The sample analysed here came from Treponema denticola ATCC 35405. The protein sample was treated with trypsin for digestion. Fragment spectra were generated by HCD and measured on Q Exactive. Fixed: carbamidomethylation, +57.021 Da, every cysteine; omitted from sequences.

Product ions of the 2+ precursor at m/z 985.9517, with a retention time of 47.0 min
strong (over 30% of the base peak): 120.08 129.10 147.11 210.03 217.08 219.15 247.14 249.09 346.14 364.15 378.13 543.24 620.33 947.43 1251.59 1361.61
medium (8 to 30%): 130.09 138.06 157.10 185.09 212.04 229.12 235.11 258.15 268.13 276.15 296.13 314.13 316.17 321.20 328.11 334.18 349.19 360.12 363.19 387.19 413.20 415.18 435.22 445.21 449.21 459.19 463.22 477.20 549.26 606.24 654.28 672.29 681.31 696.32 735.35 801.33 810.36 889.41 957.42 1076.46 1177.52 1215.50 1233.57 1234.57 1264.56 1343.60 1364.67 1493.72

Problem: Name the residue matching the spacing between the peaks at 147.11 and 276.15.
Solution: The residue matching the gap of 129.04 is glutamate (E), residue mass 129.04.

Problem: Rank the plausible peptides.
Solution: VFSEFPSTEPDDSKEEK
Assignment confidence: firm

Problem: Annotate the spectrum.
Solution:
147.11: y1+
276.15: y2+
620.33: y5+
735.35: y6+
947.43: y8+
1177.52: y10+
1264.56: y11+
1361.61: y12+
681.31: y12++
247.14: b2+
334.18: b3+
463.22: b4+
129.10: y1-H2O+
130.09: y1-NH3+
258.15: y2-H2O+
387.19: y3-H2O+
1343.60: y12-H2O+
810.36: y14-H2O++
316.17: b3-H2O+
445.21: b4-H2O+
219.15: a2+
435.22: a4+
157.10: internal PS-CO
185.09: internal PS
217.08: internal SE
235.11: internal FS
328.11: internal PDD
346.14: internal FSE-H2O
364.15: internal FSE
415.18: internal PSTE
543.24: internal PDDSK
672.29: internal PDDSKE
120.08: immonium F